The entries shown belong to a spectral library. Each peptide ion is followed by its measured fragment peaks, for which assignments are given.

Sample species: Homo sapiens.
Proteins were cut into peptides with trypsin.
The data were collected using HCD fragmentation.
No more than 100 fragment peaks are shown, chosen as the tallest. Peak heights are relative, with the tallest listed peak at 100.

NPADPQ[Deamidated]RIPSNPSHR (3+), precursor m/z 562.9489
pk 110.071 3 imm H
pk 129.102 3
pk 141.102 3 internal PA-CO
pk 169.097 4 internal PA
pk 175.119 7 y1
pk 184.108 4 a2
pk 195.076 7 b2-NH3
pk 212.103 12 b2
pk 224.103 3
pk 248.634 4 y4^2
pk 249.086 5
pk 251.150 1
pk 265.129 3 b3-H2O
pk 266.113 7 b3-NH3
pk 283.139 4 b3
pk 284.009 1
pk 284.123 9 internal PAD
pk 294.107 1
pk 352.653 1
pk 364.112 5
pk 370.998 1
pk 381.139 5 b4-NH3
pk 397.698 4 y7^2
pk 398.162 5 b4
pk 430.562 5
pk 454.975 2
pk 457.224 1
pk 464.957 1
pk 496.260 12 y4
pk 504.258 6
pk 518.929 2
pk 519.261 2
pk 524.934 17 y14^3
pk 528.261 3
pk 531.599 1
pk 531.921 3
pk 532.292 4 y9^2
pk 537.591 2
pk 538.264 3
pk 540.612 1
pk 551.268 7
pk 551.599 14
pk 553.277 1
pk 555.947 1
pk 556.943 3 parent-H2O^3
pk 557.276 9 parent-NH3^3
pk 587.805 3 y10-H2O^2
pk 596.812 4 y10^2
pk 610.303 3 y5
pk 615.321 3
pk 627.326 2
pk 636.335 6 y11-H2O^2
pk 636.828 7 y11-NH3^2
pk 644.849 6
pk 645.339 100 y11^2
pk 650.842 1
pk 689.365 1
pk 693.846 1 y12-H2O^2
pk 694.345 4 y12-NH3^2
pk 697.340 3 y6
pk 702.358 4
pk 702.852 35 y12^2
pk 707.844 4
pk 710.284 3
pk 729.358 1 y13-H2O^2
pk 738.371 21 y13^2
pk 743.364 7
pk 786.895 3 y14^2
pk 794.386 10 y7
pk 795.400 3
pk 817.378 4
pk 853.337 1
pk 873.440 3
pk 907.472 1 y8
pk 1115.548 2
Est. probability: 0.99

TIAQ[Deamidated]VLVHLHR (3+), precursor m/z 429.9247
pk 101.072 12
pk 102.056 6
pk 110.072 10 imm H
pk 112.088 1 imm R-NH3
pk 120.082 19
pk 129.103 11
pk 130.066 2
pk 130.087 5
pk 132.082 2
pk 136.077 8
pk 142.124 4
pk 143.119 7
pk 147.114 9
pk 155.082 3
pk 157.134 3 internal IA-CO
pk 159.093 4
pk 169.135 4
pk 170.061 2
pk 173.093 11 internal AQ[Deamidated]-CO
pk 173.129 1
pk 175.120 16 y1
pk 183.114 2
pk 185.130 1 internal IA
pk 185.166 4 internal VL-CO
pk 187.145 100 a2
pk 197.129 4 b2-H2O
pk 201.088 24 internal AQ[Deamidated]
pk 201.124 4 internal Q[Deamidated]V-CO
pk 208.954 2
pk 211.109 1
pk 213.161 5 internal VL
pk 215.140 12 b2
pk 227.129 1
pk 229.120 5 internal Q[Deamidated]V
pk 233.166 2
pk 237.136 2 internal VH
pk 243.135 2
pk 244.167 1
pk 245.140 4
pk 247.109 2
pk 251.152 1 internal HL
pk 260.198 3
pk 263.590 1
pk 272.162 1
pk 281.666 11 y4^2
pk 286.178 1 b3
pk 288.204 1
pk 300.051 3
pk 300.157 19 internal AQ[Deamidated]V
pk 302.725 1
pk 312.180 8 y2
pk 331.201 4 y5^2
pk 342.205 3 internal Q[Deamidated]VL
pk 342.601 5
pk 359.030 3
pk 360.030 4
pk 385.246 1
pk 387.742 10 y6^2
pk 411.180 1
pk 413.242 8 internal IAQ[Deamidated]V
pk 425.264 9 y3
pk 437.277 15 y7^2
pk 484.316 2
pk 492.794 3
pk 501.797 5 y8^2
pk 502.327 3
pk 503.238 2
pk 508.242 1
pk 512.313 2
pk 537.318 30 y9^2
pk 562.324 29 y4
pk 601.398 4
pk 649.370 3
pk 661.393 22 y5
pk 762.461 1
pk 774.478 18 y6
pk 873.547 10 y7
pk 899.516 1
Est. probability: 0.99